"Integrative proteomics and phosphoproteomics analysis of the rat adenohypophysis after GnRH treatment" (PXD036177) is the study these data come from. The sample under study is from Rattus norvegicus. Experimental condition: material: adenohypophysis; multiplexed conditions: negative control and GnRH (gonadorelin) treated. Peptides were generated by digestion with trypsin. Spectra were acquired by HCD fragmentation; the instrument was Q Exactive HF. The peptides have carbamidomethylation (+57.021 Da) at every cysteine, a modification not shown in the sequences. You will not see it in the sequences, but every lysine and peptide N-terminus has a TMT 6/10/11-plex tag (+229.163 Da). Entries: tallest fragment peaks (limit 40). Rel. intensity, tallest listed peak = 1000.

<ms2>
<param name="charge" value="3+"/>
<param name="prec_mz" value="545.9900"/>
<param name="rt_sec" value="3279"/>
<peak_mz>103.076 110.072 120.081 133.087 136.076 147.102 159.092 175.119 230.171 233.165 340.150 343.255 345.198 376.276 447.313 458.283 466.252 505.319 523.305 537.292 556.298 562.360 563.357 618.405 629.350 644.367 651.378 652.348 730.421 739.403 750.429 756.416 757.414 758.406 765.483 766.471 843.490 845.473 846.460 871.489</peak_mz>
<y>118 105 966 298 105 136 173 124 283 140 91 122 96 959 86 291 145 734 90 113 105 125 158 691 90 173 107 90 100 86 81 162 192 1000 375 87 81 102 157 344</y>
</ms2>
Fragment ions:
y1 +K 376.28
y2 +E 505.32
y3 +L 618.41
b1 +D 345.20
b2 +I 458.28
b3 +W 644.37
b4 +N 758.41
b5 +I 871.49
a5 843.49
Imm-F 120.08
Imm-W 159.09
cleaved tag 230.17
Top candidate: DIWNIFLEK 99%
PTMs: only the fixed ones
Chemical formula: C73[13C]8H124N14[15N]2O19
Backbone bonds with an ion: 8 of 8
Protein's organism: Rattus norvegicus